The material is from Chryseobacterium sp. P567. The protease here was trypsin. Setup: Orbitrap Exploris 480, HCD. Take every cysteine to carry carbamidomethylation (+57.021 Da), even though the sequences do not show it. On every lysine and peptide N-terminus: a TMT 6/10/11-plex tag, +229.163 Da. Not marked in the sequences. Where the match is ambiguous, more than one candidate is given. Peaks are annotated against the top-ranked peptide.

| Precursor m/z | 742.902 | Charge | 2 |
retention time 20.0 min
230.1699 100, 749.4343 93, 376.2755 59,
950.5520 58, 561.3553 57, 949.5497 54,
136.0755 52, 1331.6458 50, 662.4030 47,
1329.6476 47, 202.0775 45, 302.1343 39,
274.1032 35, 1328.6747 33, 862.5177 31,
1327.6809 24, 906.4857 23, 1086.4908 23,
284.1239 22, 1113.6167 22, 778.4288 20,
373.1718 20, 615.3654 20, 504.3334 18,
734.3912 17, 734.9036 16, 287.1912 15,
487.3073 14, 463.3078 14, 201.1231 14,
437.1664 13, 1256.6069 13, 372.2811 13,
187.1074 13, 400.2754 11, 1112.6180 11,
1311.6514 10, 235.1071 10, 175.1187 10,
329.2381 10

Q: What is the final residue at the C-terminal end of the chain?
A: K, lysine.

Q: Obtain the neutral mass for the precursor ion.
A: Neutral mass = 2 × (m/z − 1.00728) = 1483.789 Da.

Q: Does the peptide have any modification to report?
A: No reportable modification.

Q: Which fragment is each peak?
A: 376.2755: y1, 463.3078: y2, 329.2381: b1, 615.3654: b4, 778.4288: b5, 734.3912: parent-NH3^2+, 136.0755: imm Y, 230.1699: tag ion

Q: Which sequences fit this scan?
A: VNTAYEDSK [0.99]

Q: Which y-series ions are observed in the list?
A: y1 and y2.

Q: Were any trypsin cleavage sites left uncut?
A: No, none.

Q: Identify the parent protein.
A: P-type Zn(2+) transporter (AOB46_14800, A0A0N0ZTF3, Chryseobacterium indologenes), residues 234 to 242; number of other genes with the same peptide: 1.

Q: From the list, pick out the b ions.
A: b1, b4 and b5.